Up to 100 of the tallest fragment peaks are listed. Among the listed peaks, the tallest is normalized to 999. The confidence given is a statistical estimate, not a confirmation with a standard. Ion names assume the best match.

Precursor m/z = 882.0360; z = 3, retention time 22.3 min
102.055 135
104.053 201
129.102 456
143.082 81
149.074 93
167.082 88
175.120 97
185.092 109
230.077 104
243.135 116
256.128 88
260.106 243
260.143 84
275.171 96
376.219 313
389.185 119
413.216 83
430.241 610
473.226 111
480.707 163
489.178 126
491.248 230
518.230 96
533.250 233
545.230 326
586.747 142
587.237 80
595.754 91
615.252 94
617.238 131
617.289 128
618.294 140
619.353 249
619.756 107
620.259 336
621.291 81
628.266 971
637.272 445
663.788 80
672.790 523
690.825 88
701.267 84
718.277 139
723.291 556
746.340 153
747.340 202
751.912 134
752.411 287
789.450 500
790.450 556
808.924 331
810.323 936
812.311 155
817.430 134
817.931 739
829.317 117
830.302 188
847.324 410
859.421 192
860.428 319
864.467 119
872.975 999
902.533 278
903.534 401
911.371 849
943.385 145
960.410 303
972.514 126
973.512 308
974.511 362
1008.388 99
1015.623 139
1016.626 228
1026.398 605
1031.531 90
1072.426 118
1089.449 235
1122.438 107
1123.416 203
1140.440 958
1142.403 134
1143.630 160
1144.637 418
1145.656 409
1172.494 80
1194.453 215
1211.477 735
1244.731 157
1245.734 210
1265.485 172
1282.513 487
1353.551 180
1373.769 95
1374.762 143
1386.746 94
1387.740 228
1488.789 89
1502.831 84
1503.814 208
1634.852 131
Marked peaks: {"102.06": "immonium E", "104.05": "immonium M", "175.12": "y1+", "256.13": "int PSA", "260.11": "b2+", "413.22": "y4-NH3+", "430.24": "y4+", "473.23": "int TELE", "489.18": "b4+", "533.25": "y5+", "617.24": "b5+", "718.28": "b6+", "723.29": "y7+", "810.32": "y8+", "829.32": "b7-H2O+", "830.30": "b7-NH3+", "847.32": "b7+", "911.37": "y9+", "943.39": "b8-NH3+", "960.41": "b8+", "1008.39": "y10-H2O+", "1026.40": "y10+", "1072.43": "b9-NH3+", "1089.45": "b9+", "1122.44": "y11-H2O+", "1123.42": "y11-NH3+", "1140.44": "y11+", "1172.49": "b10-H2O+", "1194.45": "y12-NH3+", "1211.48": "y12+", "1265.49": "y13-NH3+", "1282.51": "y13+", "1353.55": "y14+"}
Possible identities:
1. MQDNQTELETTAAANDTSCSCPSAR, probability 99%
Precursor error: +0.6 ppm; Explained intensity: 39%; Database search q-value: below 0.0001; Precursor neutral mass: 2643.086 Da
Probably mixed in: KMEEVEIIGIKDTQK [z=2] - b2+ 260.14, y2+ 275.17, y3+ 376.22, b3+ 389.19, y4+ 491.25, b4+ 518.23, b6+ 746.34, y7+ 789.45, b7+ 859.42, y8+ 902.53

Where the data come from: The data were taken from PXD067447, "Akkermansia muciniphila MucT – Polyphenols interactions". The specimen is from Akkermansia muciniphila ATCC BAA-835. Conditions of this sample: strain: MucT (ATCC BAA-835); material: cells; medium: basal medium; treatment: vehicle control; time: 21 h. Digestion protease: trypsin. Spectra were recorded on Orbitrap Exploris 480 using HCD fragmentation.